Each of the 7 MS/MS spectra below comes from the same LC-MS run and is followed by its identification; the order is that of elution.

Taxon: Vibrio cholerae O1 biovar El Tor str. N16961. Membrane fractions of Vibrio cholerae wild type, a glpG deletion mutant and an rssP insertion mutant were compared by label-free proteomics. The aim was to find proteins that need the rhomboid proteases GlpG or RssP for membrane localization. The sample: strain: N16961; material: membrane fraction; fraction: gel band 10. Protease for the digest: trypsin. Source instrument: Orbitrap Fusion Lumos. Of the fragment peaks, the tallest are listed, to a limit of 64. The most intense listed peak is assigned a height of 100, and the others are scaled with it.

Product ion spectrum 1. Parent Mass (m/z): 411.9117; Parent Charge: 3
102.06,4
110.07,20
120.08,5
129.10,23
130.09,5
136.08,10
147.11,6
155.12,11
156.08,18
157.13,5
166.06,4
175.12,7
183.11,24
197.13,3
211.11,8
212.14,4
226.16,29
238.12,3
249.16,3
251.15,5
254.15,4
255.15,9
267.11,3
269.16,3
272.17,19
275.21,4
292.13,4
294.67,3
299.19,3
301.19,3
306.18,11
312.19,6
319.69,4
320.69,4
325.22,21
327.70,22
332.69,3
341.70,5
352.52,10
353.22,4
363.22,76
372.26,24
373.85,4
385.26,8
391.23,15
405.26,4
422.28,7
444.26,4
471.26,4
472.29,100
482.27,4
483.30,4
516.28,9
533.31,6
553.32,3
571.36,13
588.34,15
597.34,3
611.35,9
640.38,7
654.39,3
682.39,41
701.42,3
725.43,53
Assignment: KLYQISEPKK (fairly confident)
Fragment annotation:
102.06,4 imm. E
110.07,20 ?
120.08,5 ?
129.10,23 y1-18
130.09,5 y1-17
136.08,10 imm. Y
147.11,6 y1
155.12,11 ?
156.08,18 ?
157.13,5 ?
166.06,4 ?
175.12,7 ?
183.11,24 ?
197.13,3 ?
211.11,8 ?
212.14,4 ?
226.16,29 ?
238.12,3 ?
249.16,3 ?
251.15,5 y4^2+
254.15,4 ?
255.15,9 ?
267.11,3 ?
269.16,3 ?
272.17,19 ?
275.21,4 y2
292.13,4 ?
294.67,3 y5^2+
299.19,3 ?
301.19,3 ?
306.18,11 ?
312.19,6 ?
319.69,4 ?
320.69,4 ?
325.22,21 ?
327.70,22 ?
332.69,3 ?
341.70,5 ?
352.52,10 ?
353.22,4 ?
363.22,76 ?
372.26,24 y3
373.85,4 ?
385.26,8 ?
391.23,15 ?
405.26,4 ?
422.28,7 ?
444.26,4 ?
471.26,4 b8-18^2+
472.29,100 ?
482.27,4 ?
483.30,4 y4-18
516.28,9 b4-17
533.31,6 b4
553.32,3 y9^2+
571.36,13 ?
588.34,15 y5
597.34,3 ?
611.35,9 ?
640.38,7 ?
654.39,3 ?
682.39,41 ?
701.42,3 y6
725.43,53 ?

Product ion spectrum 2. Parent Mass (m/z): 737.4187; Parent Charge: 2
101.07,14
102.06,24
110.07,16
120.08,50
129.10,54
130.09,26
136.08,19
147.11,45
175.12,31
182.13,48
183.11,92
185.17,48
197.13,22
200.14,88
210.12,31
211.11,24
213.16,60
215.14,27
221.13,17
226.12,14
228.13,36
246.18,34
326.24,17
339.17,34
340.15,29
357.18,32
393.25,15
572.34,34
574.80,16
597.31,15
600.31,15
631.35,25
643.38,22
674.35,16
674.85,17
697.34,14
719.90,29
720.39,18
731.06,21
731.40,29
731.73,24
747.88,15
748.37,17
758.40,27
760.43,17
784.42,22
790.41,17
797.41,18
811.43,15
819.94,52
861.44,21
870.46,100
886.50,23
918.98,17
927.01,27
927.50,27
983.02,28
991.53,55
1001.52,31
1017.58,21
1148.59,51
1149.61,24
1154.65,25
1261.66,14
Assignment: LVIFDKDAPAGTVK (confident)
Fragment annotation:
101.07,14 ?
102.06,24 ?
110.07,16 ?
120.08,50 imm. F
129.10,54 y1-18
130.09,26 y1-17
136.08,19 ?
147.11,45 y1
175.12,31 ?
182.13,48 ?
183.11,92 ?
185.17,48 a2
197.13,22 ?
200.14,88 ?
210.12,31 ?
211.11,24 ?
213.16,60 b2
215.14,27 ?
221.13,17 ?
226.12,14 internal-PAG
228.13,36 ?
246.18,34 y2
326.24,17 b3
339.17,34 ?
340.15,29 ?
357.18,32 ?
393.25,15 ?
572.34,34 y6
574.80,16 y11^2+
597.31,15 ?
600.31,15 ?
631.35,25 ?
643.38,22 y7
674.35,16 ?
674.85,17 ?
697.34,14 ?
719.90,29 ?
720.39,18 ?
731.06,21 ?
731.40,29 ?
731.73,24 ?
747.88,15 ?
748.37,17 ?
758.40,27 y8
760.43,17 ?
784.42,22 ?
790.41,17 ?
797.41,18 ?
811.43,15 ?
819.94,52 ?
861.44,21 ?
870.46,100 ?
886.50,23 y9
918.98,17 ?
927.01,27 ?
927.50,27 ?
983.02,28 ?
991.53,55 ?
1001.52,31 y10
1017.58,21 ?
1148.59,51 y11
1149.61,24 ?
1154.65,25 ?
1261.66,14 ?
Probable co-eluting peptide: QVEITAENGLHTRPAAQFVK, charge 3, m/z 737.06; its peaks: b2 228.13, b3 357.18, y3 393.25, y7 760.43, y9 1017.58, y10 1154.65

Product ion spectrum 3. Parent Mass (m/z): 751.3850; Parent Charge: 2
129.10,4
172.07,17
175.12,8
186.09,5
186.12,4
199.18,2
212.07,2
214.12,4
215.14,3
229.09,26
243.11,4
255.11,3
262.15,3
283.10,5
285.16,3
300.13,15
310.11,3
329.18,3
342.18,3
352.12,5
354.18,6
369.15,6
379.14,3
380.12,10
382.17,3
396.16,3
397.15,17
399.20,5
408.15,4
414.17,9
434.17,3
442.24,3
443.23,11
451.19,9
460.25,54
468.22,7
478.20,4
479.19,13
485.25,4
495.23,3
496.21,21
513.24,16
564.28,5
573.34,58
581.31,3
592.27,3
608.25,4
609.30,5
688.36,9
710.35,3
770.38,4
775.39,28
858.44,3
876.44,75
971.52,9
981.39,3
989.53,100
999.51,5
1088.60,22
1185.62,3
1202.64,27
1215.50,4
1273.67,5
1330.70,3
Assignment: NGGANVLTSDIPTSR (confident)
Fragment annotation:
129.10,4 ?
172.07,17 b2
175.12,8 y1
186.09,5 internal-AN
186.12,4 internal-NV-28
199.18,2 ?
212.07,2 b3-17
214.12,4 internal-NV
215.14,3 internal-LT
229.09,26 b3
243.11,4 internal-GAN
255.11,3 ?
262.15,3 y2
283.10,5 b4-17
285.16,3 internal-ANV
300.13,15 b4
310.11,3 ?
329.18,3 ?
342.18,3 internal-GANV
352.12,5 ?
354.18,6 ?
369.15,6 ?
379.14,3 ?
380.12,10 ?
382.17,3 ?
396.16,3 b5-18
397.15,17 b5-17
399.20,5 ?
408.15,4 ?
414.17,9 b5
434.17,3 ?
442.24,3 y4-18
443.23,11 y4-17
451.19,9 ?
460.25,54 y4
468.22,7 ?
478.20,4 ?
479.19,13 ?
485.25,4 a6
495.23,3 b6-18
496.21,21 b6-17
513.24,16 b6
564.28,5 ?
573.34,58 y5
581.31,3 ?
592.27,3 ?
608.25,4 ?
609.30,5 b7-17
688.36,9 y6
710.35,3 ?
770.38,4 ?
775.39,28 y7
858.44,3 y8-18
876.44,75 y8
971.52,9 y9-18
981.39,3 ?
989.53,100 y9
999.51,5 ?
1088.60,22 y10
1185.62,3 y11-17
1202.64,27 y11
1215.50,4 ?
1273.67,5 y12
1330.70,3 y13

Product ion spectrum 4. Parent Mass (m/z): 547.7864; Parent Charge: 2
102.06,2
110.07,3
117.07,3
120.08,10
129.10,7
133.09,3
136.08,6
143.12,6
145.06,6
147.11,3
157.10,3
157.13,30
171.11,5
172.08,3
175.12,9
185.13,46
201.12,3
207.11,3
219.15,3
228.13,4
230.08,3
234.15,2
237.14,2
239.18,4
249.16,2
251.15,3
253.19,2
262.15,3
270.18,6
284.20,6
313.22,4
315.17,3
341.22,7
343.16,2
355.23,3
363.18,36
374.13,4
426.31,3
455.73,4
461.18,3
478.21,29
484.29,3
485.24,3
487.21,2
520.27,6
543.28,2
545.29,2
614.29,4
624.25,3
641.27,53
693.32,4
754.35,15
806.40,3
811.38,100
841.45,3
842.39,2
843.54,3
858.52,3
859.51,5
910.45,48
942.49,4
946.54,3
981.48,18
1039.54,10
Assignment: LAVGLYDGMR (confident)
Fragment annotation:
102.06,2 ?
110.07,3 ?
117.07,3 ?
120.08,10 ?
129.10,7 internal-VG-28
133.09,3 ?
136.08,6 imm. Y
143.12,6 internal-AV-28
145.06,6 ?
147.11,3 ?
157.10,3 internal-VG
157.13,30 a2
171.11,5 internal-AV
172.08,3 ?
175.12,9 y1
185.13,46 b2
201.12,3 ?
207.11,3 ?
219.15,3 ?
228.13,4 internal-AVG
230.08,3 ?
234.15,2 ?
237.14,2 ?
239.18,4 ?
249.16,2 ?
251.15,3 ?
253.19,2 ?
262.15,3 ?
270.18,6 internal-VGL
284.20,6 b3
313.22,4 a4
315.17,3 ?
341.22,7 b4
343.16,2 ?
355.23,3 ?
363.18,36 y3
374.13,4 ?
426.31,3 ?
455.73,4 y8^2+
461.18,3 y4-17
478.21,29 y4
484.29,3 ?
485.24,3 ?
487.21,2 ?
520.27,6 ?
543.28,2 ?
545.29,2 ?
614.29,4 ?
624.25,3 y5-17
641.27,53 y5
693.32,4 ?
754.35,15 y6
806.40,3 ?
811.38,100 y7
841.45,3 ?
842.39,2 ?
843.54,3 ?
858.52,3 ?
859.51,5 ?
910.45,48 y8
942.49,4 ?
946.54,3 ?
981.48,18 y9
1039.54,10 ?
Probable co-eluting peptide: SGGGDILPTELDHISK, charge 3, m/z 546.95; its peaks: b2 145.06, y1 147.11, y2 234.15, b5 374.13, y4 484.29, b6 487.21, y8 942.49, y9 1039.54

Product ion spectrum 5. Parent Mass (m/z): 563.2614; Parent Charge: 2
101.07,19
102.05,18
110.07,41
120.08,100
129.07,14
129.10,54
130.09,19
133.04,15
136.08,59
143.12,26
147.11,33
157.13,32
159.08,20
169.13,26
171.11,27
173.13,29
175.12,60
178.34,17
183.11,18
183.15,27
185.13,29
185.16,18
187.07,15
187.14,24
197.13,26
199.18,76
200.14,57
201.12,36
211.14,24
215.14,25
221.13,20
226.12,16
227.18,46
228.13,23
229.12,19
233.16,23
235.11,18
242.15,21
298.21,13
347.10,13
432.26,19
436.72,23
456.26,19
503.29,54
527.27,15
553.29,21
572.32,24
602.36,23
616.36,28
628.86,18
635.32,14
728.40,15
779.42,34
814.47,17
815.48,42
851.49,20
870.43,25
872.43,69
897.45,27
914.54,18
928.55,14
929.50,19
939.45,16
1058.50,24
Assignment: DAC[+57.0215]YIAAWR (fairly confident)
Fragment annotation:
101.07,19 ?
102.05,18 ?
110.07,41 ?
120.08,100 ?
129.07,14 ?
129.10,54 ?
130.09,19 ?
133.04,15 imm. C(cam)
136.08,59 imm. Y
143.12,26 ?
147.11,33 ?
157.13,32 ?
159.08,20 a2
169.13,26 ?
171.11,27 ?
173.13,29 ?
175.12,60 y1
178.34,17 ?
183.11,18 ?
183.15,27 ?
185.13,29 ?
185.16,18 ?
187.07,15 b2
187.14,24 ?
197.13,26 ?
199.18,76 ?
200.14,57 ?
201.12,36 ?
211.14,24 ?
215.14,25 ?
221.13,20 ?
226.12,16 ?
227.18,46 ?
228.13,23 ?
229.12,19 ?
233.16,23 ?
235.11,18 ?
242.15,21 ?
298.21,13 ?
347.10,13 b3
432.26,19 ?
436.72,23 ?
456.26,19 ?
503.29,54 ?
527.27,15 ?
553.29,21 ?
572.32,24 ?
602.36,23 ?
616.36,28 y5
628.86,18 ?
635.32,14 ?
728.40,15 ?
779.42,34 y6
814.47,17 ?
815.48,42 ?
851.49,20 ?
870.43,25 ?
872.43,69 ?
897.45,27 ?
914.54,18 ?
928.55,14 ?
929.50,19 ?
939.45,16 y7
1058.50,24 ?

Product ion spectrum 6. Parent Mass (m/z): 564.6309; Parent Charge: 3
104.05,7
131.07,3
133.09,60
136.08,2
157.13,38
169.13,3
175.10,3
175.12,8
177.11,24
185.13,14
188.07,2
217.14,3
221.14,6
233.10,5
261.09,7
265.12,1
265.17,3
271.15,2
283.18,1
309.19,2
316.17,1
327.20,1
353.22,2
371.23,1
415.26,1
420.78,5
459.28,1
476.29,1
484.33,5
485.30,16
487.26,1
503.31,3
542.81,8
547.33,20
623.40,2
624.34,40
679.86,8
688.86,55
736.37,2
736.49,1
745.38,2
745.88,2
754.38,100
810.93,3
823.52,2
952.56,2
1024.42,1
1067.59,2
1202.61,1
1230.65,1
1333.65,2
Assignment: ALMEYDESLRPVLR (confident)
Fragment annotation:
104.05,7 imm. M
131.07,3 ?
133.09,60 ?
136.08,2 imm. Y
157.13,38 a2
169.13,3 ?
175.10,3 ?
175.12,8 y1
177.11,24 ?
185.13,14 b2
188.07,2 ?
217.14,3 ?
221.14,6 ?
233.10,5 internal-ME-28
261.09,7 internal-ME
265.12,1 ?
265.17,3 ?
271.15,2 ?
283.18,1 ?
309.19,2 ?
316.17,1 b3
327.20,1 ?
353.22,2 ?
371.23,1 ?
415.26,1 ?
420.78,5 y7^2+
459.28,1 ?
476.29,1 y8-18^2+
484.33,5 y4
485.30,16 y8^2+
487.26,1 ?
503.31,3 ?
542.81,8 y9^2+
547.33,20 ?
623.40,2 y5-17
624.34,40 y10^2+
679.86,8 y11-18^2+
688.86,55 y11^2+
736.37,2 ?
736.49,1 y6-17
745.38,2 y12-18^2+
745.88,2 y12-17^2+
754.38,100 y12^2+
810.93,3 y13^2+
823.52,2 y7-17
952.56,2 y8-17
1024.42,1 ?
1067.59,2 y9-17
1202.61,1 ?
1230.65,1 y10-17
1333.65,2 ?

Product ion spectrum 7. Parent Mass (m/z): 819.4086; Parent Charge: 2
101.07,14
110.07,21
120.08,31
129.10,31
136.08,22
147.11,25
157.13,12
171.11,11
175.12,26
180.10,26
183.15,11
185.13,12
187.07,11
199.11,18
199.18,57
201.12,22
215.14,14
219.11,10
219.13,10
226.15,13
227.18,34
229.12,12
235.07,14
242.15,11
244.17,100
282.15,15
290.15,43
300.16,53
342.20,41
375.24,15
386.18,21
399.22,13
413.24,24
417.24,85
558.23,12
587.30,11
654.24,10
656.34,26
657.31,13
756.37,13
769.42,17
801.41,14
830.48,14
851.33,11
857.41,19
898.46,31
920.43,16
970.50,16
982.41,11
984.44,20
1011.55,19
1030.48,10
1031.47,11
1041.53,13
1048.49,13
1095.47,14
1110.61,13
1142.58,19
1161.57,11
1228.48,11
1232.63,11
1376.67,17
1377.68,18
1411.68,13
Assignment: ILDALQSM[+15.9949]YDLDPK (confident)
Fragment annotation:
101.07,14 imm. Q
110.07,21 ?
120.08,31 ?
129.10,31 y1-18
136.08,22 imm. Y
147.11,25 y1
157.13,12 ?
171.11,11 ?
175.12,26 ?
180.10,26 ?
183.15,11 ?
185.13,12 ?
187.07,11 ?
199.11,18 ?
199.18,57 a2
201.12,22 ?
215.14,14 ?
219.11,10 ?
219.13,10 ?
226.15,13 y2-18
227.18,34 b2
229.12,12 ?
235.07,14 ?
242.15,11 ?
244.17,100 y2
282.15,15 ?
290.15,43 ?
300.16,53 internal-LDA
342.20,41 b3
375.24,15 ?
386.18,21 ?
399.22,13 ?
413.24,24 b4
417.24,85 ?
558.23,12 ?
587.30,11 y5
654.24,10 ?
656.34,26 ?
657.31,13 ?
756.37,13 ?
769.42,17 ?
801.41,14 ?
830.48,14 ?
851.33,11 ?
857.41,19 ?
898.46,31 ?
920.43,16 y8-64
970.50,16 ?
982.41,11 ?
984.44,20 y8
1011.55,19 ?
1030.48,10 ?
1031.47,11 ?
1041.53,13 ?
1048.49,13 y9-64
1095.47,14 y9-17
1110.61,13 ?
1142.58,19 ?
1161.57,11 y10-64
1228.48,11 ?
1232.63,11 ?
1376.67,17 ?
1377.68,18 ?
1411.68,13 ?